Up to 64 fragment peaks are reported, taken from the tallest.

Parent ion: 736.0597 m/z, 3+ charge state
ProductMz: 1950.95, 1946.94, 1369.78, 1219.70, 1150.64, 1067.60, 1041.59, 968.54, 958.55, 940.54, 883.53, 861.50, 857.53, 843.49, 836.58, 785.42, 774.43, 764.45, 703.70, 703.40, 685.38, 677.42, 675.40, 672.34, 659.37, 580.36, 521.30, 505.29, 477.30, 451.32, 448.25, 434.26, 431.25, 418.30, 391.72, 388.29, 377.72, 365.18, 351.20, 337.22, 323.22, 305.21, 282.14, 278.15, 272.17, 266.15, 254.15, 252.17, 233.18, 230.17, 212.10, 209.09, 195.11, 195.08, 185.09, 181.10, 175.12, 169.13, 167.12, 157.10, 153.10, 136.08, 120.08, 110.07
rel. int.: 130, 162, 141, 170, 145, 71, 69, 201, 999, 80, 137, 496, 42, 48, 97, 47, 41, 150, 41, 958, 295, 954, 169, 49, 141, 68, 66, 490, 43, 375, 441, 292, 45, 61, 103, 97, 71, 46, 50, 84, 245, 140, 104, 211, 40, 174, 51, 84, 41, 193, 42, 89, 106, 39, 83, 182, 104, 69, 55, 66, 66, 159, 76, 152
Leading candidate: (tmtpro)-EAPTPPAVT(ph)PPSPEK(tmtpro) (prob. 0.99)
Error: -0.3 ppm
Bond coverage: 11 of 14
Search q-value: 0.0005
Protein match: Nascent polypeptide-associated complex subunit alpha, muscle-specific form (NACA, E9PAV3)
Residues: 1612-1626
Species: Homo sapiens
Measured neutral mass: 2205.157 Da
What each peak is:
157.10  internal PS-28
167.12  internal PP-28
185.09  internal PS
195.11  internal PP
266.15  internal PPA
282.14  internal PPS
305.21  tag ion
431.25  y5^2+
434.26  b1
451.32  y1
477.30  a2
505.29  b2
521.30  y7-98^2+
580.36  y2
675.40  a4
677.42  y3
685.38  b4-18
703.40  b4
764.45  y4
843.49  y5-18
861.50  y5
940.54  y6-18
958.55  y6
968.54  b7
1041.59  y7-98
1067.60  b8
1150.64  b9-98

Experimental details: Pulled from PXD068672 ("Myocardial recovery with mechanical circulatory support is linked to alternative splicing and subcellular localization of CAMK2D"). The sample was obtained from Homo sapiens. Recorded for this sample: material: left ventricular myocardium. The protease here was trypsin. Instrument for these spectra: Q Exactive HF-X. Fragment peaks have been charge-reduced to 1+ wherever their charge could be determined.